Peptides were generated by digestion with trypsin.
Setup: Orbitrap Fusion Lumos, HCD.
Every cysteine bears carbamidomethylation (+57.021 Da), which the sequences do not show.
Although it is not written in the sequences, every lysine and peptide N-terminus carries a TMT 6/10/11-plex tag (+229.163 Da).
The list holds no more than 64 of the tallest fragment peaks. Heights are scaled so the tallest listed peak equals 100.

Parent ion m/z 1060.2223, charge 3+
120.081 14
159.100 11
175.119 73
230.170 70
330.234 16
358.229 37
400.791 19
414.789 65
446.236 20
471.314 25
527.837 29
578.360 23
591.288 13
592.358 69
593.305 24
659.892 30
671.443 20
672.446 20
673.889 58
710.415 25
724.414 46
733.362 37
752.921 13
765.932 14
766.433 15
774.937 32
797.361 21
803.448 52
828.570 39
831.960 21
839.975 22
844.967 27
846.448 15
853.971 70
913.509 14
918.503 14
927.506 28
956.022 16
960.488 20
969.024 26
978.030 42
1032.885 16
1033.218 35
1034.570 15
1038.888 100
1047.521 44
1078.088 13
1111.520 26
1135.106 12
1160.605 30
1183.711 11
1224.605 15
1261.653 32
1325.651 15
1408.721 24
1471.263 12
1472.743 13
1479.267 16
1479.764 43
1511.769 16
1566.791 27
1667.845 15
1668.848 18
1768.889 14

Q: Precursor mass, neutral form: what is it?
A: Applying (m/z − 1.00728) × 3 yields 3177.645 Da.

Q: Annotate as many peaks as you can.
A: 120.08 (Imm-F), 175.12 (y1), 230.17 (whole tag), 330.23 (a1), 358.23 (b1), 414.79 (b3 2+), 446.24 (y4), 471.31 (b2), 527.84 (b5 2+), 592.36 (b6 2+), 593.31 (y5), 673.89 (b7 2+), 724.41 (b8 2+), 733.36 (y7-CH4SO), 765.93 (b9-H2O 2+), 766.43 (b9-H2O 2+ M+1), 774.94 (b9 2+), 797.36 (y7), 803.45 (b10 2+), 828.57 (b3), 844.97 (b11-H2O 2+), 846.45 (y8-CH4SO), 853.97 (b11 2+), 918.50 (b12-H2O 2+), 927.51 (b12 2+), 960.49 (y9-CH4SO), 969.02 (b13-H2O 2+), 978.03 (b13 2+), 1034.57 (b14 2+), 1038.89 (precursor-CH4SO 3+), 1047.52 (y10-CH4SO), 1078.09 (b15 2+), 1111.52 (y10), 1135.11 (b16 2+), 1160.61 (y11-CH4SO), 1183.71 (b6), 1224.61 (y11), 1261.65 (y12-CH4SO), 1325.65 (y12), 1408.72 (y13-CH4SO), 1566.79 (y15-CH4SO), 1667.85 (y16-CH4SO), 1668.85 (y16-CH4SO M+1), 1768.89 (y17-CH4SO)

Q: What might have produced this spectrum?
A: QLKPEEYTTGTFTLSNLGM(ox)FGVDR
Certainty: firm, 99%

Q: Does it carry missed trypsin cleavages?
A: No, none.

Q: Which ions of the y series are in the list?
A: y1, y4, y5, y7, y10, y11 and y12.

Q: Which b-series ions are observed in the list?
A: b1, b2, b3, b5, b6, b7, b8, b9, b10, b11, b12, b13, b14, b15 and b16.

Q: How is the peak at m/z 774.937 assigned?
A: The ion b9 2+ gives the peak at m/z 774.937; it corresponds to the first 9 residues (QLKPEEYTT), charge 2+.